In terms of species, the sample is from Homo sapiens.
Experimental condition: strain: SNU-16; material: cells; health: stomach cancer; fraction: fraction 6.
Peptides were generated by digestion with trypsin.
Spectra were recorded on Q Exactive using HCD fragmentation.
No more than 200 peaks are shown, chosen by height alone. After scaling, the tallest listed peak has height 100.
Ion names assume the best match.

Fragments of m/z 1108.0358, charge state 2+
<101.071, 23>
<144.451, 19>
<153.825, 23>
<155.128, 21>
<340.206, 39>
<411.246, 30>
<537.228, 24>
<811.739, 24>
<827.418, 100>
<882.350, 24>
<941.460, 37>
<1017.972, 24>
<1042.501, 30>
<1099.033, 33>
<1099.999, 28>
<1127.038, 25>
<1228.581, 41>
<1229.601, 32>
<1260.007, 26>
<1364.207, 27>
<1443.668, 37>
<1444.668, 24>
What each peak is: 155.13 [y1] | 340.21 [y3] | 411.25 [y4] | 827.42 [y8] | 941.46 [y9] | 1042.50 [y10] | 1228.58 [y11] | 1443.67 [y13] | 101.07 [a1] | 1099.03 [p-H2O++] | 1444.67 [y13 isotope]
Ranking:
1) QLNSESLSQWTNPSTMANAK[+8.0142] (probable)
Molecular formula: C86[13C]6H147N25[15N]2O34S; Calculated monoisotopic mass: 2214.0466 Da; Mass error: +4.7 ppm; Share of listed intensity explained: 60%; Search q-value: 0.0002; Protein: Serpin B5 (SERPINB5, P36952); Position in protein: 249-268; Species: Homo sapiens; Precursor neutral mass: 2214.057 Da